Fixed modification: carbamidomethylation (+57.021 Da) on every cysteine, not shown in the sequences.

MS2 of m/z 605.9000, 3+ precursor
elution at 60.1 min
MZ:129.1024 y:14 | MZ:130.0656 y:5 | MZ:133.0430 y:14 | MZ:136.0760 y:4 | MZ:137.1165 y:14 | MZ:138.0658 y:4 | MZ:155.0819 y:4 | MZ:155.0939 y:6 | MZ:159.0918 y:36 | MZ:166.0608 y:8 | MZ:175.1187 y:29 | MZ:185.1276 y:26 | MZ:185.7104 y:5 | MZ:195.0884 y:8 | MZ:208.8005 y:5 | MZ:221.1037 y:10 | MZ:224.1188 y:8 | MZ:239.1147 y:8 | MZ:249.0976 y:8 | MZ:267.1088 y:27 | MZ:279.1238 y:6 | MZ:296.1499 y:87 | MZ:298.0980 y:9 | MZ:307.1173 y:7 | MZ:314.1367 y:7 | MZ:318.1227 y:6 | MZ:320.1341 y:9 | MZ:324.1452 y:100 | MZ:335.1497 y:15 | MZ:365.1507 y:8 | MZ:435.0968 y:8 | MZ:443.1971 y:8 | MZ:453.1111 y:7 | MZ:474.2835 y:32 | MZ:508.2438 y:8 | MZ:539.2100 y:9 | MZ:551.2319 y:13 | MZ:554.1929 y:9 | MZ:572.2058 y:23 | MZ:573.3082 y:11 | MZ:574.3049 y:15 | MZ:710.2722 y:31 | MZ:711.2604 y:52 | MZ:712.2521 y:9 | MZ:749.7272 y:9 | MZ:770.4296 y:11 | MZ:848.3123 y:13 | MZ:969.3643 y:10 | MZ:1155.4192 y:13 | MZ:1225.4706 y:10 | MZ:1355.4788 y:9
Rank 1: HWHEACFHCSQ(+0.98)CR (confidence 0.99)
PTMs: deamidation on Q11 | Calculated mass: 1814.6824 Da | Mass error: -2.3 ppm | Explained intensity: 53% | Cleavages seen: 8 of 12 | Protein's organism: Homo sapiens | Precursor neutral mass: 1814.678 Da
Annotation: 175.1187 is y1+ +R, 335.1497 is y2+ +C, 551.2319 is y4+ +SQ(+0.98), 711.2604 is y5+ +C, 848.3123 is y6+ +H, 1155.4192 is y8+ +CF, 1355.4788 is y10+ +EA, 324.1452 is b2+ +HW, 318.1227 is y2-NH3+, 267.1088 is y4-H2O++, 443.1971 is b3-H2O+, 296.1499 is a2+, 298.0980 is internal HC, 133.0430 is imm(C(cam)), 159.0918 is imm(W)

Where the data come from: Sample species: Homo sapiens. Sample conditions: material: eutopic endometrial stromal cells; method: SILAC spike-in standard, Q Exactive LC-MS/MS. Protein cleavage by trypsin. Fragmented using HCD.